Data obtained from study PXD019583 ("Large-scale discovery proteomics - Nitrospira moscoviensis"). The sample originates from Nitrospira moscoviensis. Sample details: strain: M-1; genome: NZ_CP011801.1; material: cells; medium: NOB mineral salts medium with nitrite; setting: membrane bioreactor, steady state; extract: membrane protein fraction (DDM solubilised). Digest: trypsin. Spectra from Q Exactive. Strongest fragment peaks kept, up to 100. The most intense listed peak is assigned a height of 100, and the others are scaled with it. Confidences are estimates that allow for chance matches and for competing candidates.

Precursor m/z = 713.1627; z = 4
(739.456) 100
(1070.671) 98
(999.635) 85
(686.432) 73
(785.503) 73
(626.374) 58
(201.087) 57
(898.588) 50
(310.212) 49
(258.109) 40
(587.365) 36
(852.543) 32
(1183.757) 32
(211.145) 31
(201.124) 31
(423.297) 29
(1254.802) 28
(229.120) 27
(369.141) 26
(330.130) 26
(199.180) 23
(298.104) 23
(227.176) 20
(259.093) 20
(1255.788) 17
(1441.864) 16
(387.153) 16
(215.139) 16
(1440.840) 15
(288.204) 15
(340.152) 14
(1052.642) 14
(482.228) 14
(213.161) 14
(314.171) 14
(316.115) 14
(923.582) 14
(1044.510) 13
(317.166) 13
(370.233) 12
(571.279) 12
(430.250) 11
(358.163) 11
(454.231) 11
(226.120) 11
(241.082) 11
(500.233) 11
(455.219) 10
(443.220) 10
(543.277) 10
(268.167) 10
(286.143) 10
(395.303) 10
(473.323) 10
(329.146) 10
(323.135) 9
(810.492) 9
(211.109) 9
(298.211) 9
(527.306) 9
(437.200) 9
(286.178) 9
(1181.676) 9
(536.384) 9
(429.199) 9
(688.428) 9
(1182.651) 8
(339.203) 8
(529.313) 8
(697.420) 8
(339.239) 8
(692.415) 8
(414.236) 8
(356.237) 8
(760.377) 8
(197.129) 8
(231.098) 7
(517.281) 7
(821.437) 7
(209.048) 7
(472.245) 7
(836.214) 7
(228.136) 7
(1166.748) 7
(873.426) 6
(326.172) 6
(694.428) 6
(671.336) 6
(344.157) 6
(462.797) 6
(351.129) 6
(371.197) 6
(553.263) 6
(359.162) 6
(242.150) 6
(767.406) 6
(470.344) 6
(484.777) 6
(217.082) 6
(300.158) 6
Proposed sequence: MGKPLVIIAEEVEGEALATLVVNK[+57.0215]LR
Reliability: very likely
Modified residues: carbamidomethylation on K24 | Theoretical neutral mass: 2848.6096 Da | Backbone bonds with an ion: 18 of 25 | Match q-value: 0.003
Fragment matches:
y2	288.20
y3	473.32
y4	587.37
y5	686.43
y6	785.50
y7	898.59
y8	999.64
y9	1070.67
y10	1183.76
y11	1254.80
y12^2	692.42
b3	317.17
b5	527.31
b6	626.37
b7	739.46
b7^2	370.23
b8	852.54
b9	923.58
b11	1181.68
y10-17	1166.75
int. TL-18	197.13
int. II-28	199.18
int. AE	201.09
int. EV-28	201.12
int. EV-18	211.11
int. PL	211.15
int. LV	213.16
int. TL	215.14
int. II	227.18
int. EV	229.12
int. EE-28	231.10
int. EE-18	241.08
int. GEA	258.11
int. EE	259.09
int. LAT-18	268.17
int. VEG	286.14
int. LAT	286.18
int. EGE-18	298.10
int. IIA	298.21
int. PLV	310.21
int. IAE	314.17
int. EGE	316.12
int. AEE	330.13
int. KPL	339.24
int. EEV-18	340.15
int. EEV	358.16
int. GEAL	371.20
int. EGEA	387.15
int. PLVI	423.30
int. AEEV	429.20
int. PLVII	536.38